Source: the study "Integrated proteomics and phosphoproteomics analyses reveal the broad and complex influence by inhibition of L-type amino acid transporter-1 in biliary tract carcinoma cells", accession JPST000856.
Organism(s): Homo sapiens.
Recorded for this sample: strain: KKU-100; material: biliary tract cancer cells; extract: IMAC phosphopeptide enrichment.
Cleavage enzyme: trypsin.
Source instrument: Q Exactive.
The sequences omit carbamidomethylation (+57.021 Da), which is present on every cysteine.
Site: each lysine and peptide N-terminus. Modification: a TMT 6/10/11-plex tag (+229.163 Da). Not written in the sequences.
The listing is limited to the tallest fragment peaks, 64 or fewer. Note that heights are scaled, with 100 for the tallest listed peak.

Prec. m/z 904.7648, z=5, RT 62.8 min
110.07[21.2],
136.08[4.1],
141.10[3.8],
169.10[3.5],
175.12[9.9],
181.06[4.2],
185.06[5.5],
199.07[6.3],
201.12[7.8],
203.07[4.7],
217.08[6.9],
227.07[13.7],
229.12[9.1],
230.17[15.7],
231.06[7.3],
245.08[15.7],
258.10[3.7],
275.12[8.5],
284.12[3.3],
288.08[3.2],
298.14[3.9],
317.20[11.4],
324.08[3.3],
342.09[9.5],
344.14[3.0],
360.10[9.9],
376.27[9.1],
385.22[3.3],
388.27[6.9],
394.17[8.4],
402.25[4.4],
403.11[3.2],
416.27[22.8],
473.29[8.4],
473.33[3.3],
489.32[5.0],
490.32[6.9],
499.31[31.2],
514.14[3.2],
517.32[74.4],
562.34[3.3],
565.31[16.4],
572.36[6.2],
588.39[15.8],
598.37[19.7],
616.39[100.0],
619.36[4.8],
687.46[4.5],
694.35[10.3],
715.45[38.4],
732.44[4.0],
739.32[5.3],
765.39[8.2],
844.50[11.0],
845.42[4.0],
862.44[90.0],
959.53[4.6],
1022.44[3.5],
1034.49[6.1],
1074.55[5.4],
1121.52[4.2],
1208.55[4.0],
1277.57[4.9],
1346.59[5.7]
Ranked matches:
  SVTVVEDDEDEDGDDLLHHHHGS(+79.97)HCS(+79.97)SSGDPAEYNLR: leaning
  SVTVVEDDEDEDGDDLLHHHHGS(+79.97)HCSS(+79.97)SGDPAEYNLR: doubtful
Protein match: Prelamin-A/C (LMNA, P02545); Species: Homo sapiens; Neutral mass: 4518.788 Da
Fragment annotation under the best match:
- immonium H, 110.07
- immonium Y, 136.08
- internal PA-CO, 141.10
- internal PA, 169.10
- y1, 175.12
- internal VT, 201.12
- internal DD-CO, 203.07
- internal ED-CO, 217.08
- internal ED-H2O, 227.07
- internal VE, 229.12
- cleaved tag, 230.17
- internal DD, 231.06
- internal ED, 245.08
- internal HH, 275.12
- internal DPA, 284.12
- internal DGD, 288.08
- internal PAE, 298.14
- b1, 317.20
- internal EDD-H2O, 342.09
- internal VED, 344.14
- internal EDD, 360.10
- y3-NH3, 385.22
- a2, 388.27
- y3, 402.25
- internal DGDD, 403.11
- b2, 416.27
- a3, 489.32
- b3-H2O, 499.31
- b3, 517.32
- y4, 565.31
- a4, 588.39
- b4-H2O, 598.37
- b4, 616.39
- a5, 687.46
- y5, 694.35
- b5, 715.45
- y6, 765.39
- b6, 844.50
- y7-NH3, 845.42
- y7, 862.44
- b7, 959.53
- y9, 1034.49
- b8, 1074.55
- y10, 1121.52
- y11, 1208.55
- y12-H3PO4, 1277.57